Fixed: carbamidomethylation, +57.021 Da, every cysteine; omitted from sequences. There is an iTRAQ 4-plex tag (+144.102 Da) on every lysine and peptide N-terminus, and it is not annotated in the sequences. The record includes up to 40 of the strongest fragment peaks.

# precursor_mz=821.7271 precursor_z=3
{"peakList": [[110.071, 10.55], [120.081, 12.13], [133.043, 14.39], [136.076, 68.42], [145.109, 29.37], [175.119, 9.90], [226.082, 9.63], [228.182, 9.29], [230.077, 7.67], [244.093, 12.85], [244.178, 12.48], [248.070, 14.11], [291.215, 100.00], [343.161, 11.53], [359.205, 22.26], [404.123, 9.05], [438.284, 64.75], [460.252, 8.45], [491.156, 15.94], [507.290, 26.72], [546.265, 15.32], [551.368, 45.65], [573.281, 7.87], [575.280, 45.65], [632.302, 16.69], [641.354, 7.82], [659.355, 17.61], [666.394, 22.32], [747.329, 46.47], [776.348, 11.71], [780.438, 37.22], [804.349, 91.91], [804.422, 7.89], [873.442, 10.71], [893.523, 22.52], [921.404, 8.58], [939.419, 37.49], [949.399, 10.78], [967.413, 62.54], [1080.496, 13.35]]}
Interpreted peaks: {"291.215": "y1 +K", "438.284": "y2 +F", "551.368": "y3 +L", "666.394": "y4 +D", "780.438": "y5 +N", "893.523": "y6 +L", "244.178": "b1 +V", "359.205": "b2 +D", "460.252": "b3 +T", "575.280": "b4 +D", "632.302": "b5 +G", "747.329": "b6 +N(+0.98)", "804.349": "b7 +G", "967.413": "b8 +Y", "1080.496": "b9 +I", "949.399": "b8-H2O", "939.419": "a8", "226.082": "int NE-H2O", "230.077": "int ND", "244.093": "int NE", "248.070": "int SC", "343.161": "int LND", "404.123": "int CNE", "491.156": "int SCNE", "120.081": "imm(F)", "133.043": "imm(C(cam))", "136.076": "imm(Y)", "145.109": "whole tag"}
Putative peptide: VDTDGN(+0.98)GYISCNELNDLFK, firm, 99%
Mods: deamidation on N6
Formula: C100[13C]6H163N25[15N]2O38S
Calculated monoisotopic mass: 2462.1515 Da
Precursor mass error: +3.2 ppm
Cleavages seen: 15 of 18
Protein match: Plastin-2 (Lcp1, Q61233)
Residues: 21-39
Measured neutral mass: 2462.159 Da

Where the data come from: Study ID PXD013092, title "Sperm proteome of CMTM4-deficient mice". The sample was prepared from Mus musculus. Conditions of this sample: material: sperm; itraq mix: Cmtm4 knockout and wild type. The peptides come from proteins digested with trypsin. MS instrument: Q Exactive.